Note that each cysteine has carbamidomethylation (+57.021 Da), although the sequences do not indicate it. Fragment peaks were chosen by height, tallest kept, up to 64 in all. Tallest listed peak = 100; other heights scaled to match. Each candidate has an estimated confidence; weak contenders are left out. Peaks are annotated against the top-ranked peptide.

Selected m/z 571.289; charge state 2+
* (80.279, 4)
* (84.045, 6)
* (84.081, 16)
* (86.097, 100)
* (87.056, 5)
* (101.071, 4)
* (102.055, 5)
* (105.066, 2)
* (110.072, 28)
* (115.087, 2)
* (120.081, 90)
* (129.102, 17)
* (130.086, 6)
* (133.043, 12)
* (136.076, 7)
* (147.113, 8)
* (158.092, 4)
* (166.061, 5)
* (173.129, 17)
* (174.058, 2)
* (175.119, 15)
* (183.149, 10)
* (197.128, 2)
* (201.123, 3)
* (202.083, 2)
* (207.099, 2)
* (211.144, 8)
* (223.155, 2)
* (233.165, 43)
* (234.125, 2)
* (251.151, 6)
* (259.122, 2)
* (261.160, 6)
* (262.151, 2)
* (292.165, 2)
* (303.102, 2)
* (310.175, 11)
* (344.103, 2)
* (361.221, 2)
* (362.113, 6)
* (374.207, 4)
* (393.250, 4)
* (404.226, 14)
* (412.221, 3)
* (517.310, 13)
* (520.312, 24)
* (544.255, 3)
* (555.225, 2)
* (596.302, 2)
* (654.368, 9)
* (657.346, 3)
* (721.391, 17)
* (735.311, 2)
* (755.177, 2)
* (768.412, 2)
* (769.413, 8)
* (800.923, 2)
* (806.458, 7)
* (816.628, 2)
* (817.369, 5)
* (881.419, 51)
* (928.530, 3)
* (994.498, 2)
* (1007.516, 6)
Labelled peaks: 84.081 [imm. K-NH3] | 86.097 [imm. L/I] | 87.056 [imm. N] | 120.081 [imm. F] | 129.102 [y1-H2O] | 130.086 [y1-NH3] | 133.043 [imm. C(cam)] | 136.076 [imm. Y] | 147.113 [y1] | 183.149 [PL-CO internal] | 202.083 [SN internal] | 211.144 [PL internal] | 233.165 [a2] | 261.160 [b2] | 292.165 [y2-H2O] | 310.175 [y2] | 344.103 [CSN-H2O internal] | 362.113 [CSN internal] | 374.207 [PLY internal] | 412.221 [SNPL internal] | 520.312 [y4] | 721.391 [y6] | 881.419 [y7] | 994.498 [y8]
Call: FLCSNPLYK 99%
Molecular formula: C53H80N12O14S
Explained intensity: 69%
Cleavages seen: 6 of 8
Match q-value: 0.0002
Observed mass: 1140.563 Da

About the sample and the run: Derived from Schistosoma mansoni. Conditions of this sample: material: esophageal fragment; time: adult, 45 days after mouse infection. The digest was prepared with trypsin.